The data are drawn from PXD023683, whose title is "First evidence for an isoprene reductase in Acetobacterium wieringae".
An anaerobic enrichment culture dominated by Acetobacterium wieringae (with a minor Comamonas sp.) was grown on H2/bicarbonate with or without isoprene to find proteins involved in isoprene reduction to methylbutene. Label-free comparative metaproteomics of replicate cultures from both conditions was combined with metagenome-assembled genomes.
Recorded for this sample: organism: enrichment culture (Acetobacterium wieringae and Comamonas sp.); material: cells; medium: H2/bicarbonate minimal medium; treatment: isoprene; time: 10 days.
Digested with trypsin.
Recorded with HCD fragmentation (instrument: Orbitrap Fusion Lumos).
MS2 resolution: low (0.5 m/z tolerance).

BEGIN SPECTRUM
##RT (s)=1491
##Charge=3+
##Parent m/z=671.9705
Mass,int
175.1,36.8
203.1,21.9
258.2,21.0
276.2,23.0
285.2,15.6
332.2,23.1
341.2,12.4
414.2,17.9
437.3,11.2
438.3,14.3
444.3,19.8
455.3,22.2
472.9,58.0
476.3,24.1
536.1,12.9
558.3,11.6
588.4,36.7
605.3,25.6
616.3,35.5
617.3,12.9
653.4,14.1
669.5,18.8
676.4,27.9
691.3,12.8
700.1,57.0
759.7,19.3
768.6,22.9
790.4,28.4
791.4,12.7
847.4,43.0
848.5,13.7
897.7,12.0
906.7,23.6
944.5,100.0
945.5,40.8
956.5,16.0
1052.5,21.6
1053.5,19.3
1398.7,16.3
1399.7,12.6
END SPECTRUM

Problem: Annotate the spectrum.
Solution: 276.2 y2 +EK, 476.3 y4 +AE, 605.3 y5 +E, 676.4 y6 +A, 790.4 y7 +N, 847.4 y8 +G, 944.5 y9 +P, 472.9 y9 2+, 1398.7 y13, 700.1 y13 2+, 768.6 y14 2+ +H, 906.7 y16 2+ +EF, 203.1 b2 +AM, 332.2 b3 +E, 616.3 b5 +FH, 956.5 b8 +PDK, 536.1 b9 2+ +N, 258.2 y2-H2O, 1052.5 b9-H2O, 175.1 a2, 588.4 y5-NH3 or a5, 617.3 b5 13C, 791.4 y7 13C, 848.5 y8 13C, 945.5 y9 13C, 1399.7 y13 13C

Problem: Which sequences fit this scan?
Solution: AMEFHPDKNPGNAEAEEK [very strong]

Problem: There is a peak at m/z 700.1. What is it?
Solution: m/z 700.1 is y13 2+: the last 13 residues (PDKNPGNAEAEEK), charge 2+.

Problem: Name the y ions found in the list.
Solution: y2, y4, y5, y6, y7, y8, y9, y13, y14 and y16.

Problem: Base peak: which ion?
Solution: The signal at m/z 944.5 is annotated y9: the last 9 residues (PGNAEAEEK), charge 1+.